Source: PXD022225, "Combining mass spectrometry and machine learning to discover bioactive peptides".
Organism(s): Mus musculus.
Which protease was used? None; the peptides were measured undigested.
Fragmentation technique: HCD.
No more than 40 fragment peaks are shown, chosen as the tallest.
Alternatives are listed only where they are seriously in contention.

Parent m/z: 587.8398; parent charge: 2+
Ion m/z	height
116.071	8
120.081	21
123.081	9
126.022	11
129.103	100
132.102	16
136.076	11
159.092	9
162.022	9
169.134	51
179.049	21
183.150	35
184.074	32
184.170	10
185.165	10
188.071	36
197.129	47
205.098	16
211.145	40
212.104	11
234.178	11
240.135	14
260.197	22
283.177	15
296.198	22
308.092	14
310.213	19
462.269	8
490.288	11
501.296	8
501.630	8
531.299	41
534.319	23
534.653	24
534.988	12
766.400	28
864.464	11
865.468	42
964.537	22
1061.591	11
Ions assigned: 132.102 y1, 260.197 y2, 490.288 y4, 766.400 y6, 865.468 y7, 964.537 y8, 1061.591 y9, 531.299 y9^2, 211.145 b2, 310.213 b3, 183.150 a2, 296.198 internal PVV, 120.081 imm. F
Putative peptide: LPVVFETEKL - almost certain, 99%
Chemical formula: C56H91N11O16
Calculated mass: 1173.6645 Da
Error: +0.4 ppm
Intensity explained: 38%
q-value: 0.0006
Protein's organism: Mus musculus